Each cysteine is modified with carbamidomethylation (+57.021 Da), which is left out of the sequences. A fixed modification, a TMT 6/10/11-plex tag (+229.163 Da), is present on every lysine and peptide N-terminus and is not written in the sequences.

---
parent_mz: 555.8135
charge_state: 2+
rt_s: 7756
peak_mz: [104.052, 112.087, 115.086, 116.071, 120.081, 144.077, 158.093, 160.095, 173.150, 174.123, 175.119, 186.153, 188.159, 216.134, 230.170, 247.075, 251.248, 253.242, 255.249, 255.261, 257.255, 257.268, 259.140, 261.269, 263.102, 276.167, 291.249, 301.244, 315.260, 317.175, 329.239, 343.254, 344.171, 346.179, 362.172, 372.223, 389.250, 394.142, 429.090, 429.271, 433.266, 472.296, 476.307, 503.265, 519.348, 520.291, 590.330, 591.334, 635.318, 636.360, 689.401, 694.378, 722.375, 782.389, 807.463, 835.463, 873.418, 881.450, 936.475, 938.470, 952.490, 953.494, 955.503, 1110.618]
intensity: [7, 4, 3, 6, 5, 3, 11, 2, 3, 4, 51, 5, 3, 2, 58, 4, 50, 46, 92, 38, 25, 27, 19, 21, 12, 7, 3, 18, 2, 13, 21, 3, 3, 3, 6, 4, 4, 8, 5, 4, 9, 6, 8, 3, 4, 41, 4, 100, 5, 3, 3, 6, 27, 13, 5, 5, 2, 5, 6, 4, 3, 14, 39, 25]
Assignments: y1+ +R 175.119; y2+ +T 276.167; y3+ +L 389.250; y4+ +M 520.291; y5+ +D 635.318; y6+ +F 782.389; b1+ +V 329.239; b2+ +F 476.307; b3+ +D 591.334; b4+ +M 722.375; b5+ +L 835.463; y1-NH3+ 158.093; y2-NH3+ 259.140; y3-NH3+ 372.223; y4-NH3+ 503.265; a1+ 301.244; a4+ 694.378; a5+ 807.463; precursor+ 1110.618; MLT internal 346.179; FDM internal 394.142; immonium M 104.052; immonium R-NH3 112.087; immonium F 120.081; intact tag 230.170
Top candidate: VFDMLTR (confidence 0.99)
Modifications: only the fixed ones; Molecular formula: C47[13C]4H84N11[15N]O13S; Precursor mass error: +1.7 ppm; Backbone bonds with an ion: 6 of 6; Taxon: Cyprinodon variegatus; Residues whose order the peaks leave open: none

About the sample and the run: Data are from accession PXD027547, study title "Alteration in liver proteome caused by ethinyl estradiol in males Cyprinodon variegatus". In terms of species, the sample is from Cyprinodon variegatus. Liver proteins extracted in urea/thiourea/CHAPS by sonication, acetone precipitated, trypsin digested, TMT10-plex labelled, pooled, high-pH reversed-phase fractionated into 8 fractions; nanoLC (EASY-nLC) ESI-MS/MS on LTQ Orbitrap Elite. Conditions of this sample: run type: fraction series; material: liver; sex: male; TMT mix: 5 ethinyl estradiol 100 ng/L pools and 5 solvent control (DMSO) pools; time: 7 days exposure. Protease: trypsin. Tandem mass spectra were obtained on LTQ Orbitrap Elite.